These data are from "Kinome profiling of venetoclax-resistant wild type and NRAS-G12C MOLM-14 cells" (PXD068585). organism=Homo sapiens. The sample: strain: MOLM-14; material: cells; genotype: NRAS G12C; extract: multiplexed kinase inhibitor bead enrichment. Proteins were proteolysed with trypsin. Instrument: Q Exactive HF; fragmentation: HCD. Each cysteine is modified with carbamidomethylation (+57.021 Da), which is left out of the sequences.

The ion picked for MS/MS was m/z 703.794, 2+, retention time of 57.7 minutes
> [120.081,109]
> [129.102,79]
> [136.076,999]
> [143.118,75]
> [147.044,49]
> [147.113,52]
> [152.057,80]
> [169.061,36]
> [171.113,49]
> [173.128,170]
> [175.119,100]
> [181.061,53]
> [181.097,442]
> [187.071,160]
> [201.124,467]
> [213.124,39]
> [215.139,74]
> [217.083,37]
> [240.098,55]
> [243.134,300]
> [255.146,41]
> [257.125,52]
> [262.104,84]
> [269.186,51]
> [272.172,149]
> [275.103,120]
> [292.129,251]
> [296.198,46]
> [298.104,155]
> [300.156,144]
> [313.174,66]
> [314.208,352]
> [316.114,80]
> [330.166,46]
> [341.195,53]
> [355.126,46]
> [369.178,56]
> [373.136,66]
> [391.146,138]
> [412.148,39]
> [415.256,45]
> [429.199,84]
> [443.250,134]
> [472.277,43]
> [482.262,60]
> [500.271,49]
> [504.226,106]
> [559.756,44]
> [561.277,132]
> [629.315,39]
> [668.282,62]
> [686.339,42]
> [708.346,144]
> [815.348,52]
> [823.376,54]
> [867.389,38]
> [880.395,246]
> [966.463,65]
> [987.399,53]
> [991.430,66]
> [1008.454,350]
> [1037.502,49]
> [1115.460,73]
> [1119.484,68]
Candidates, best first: none found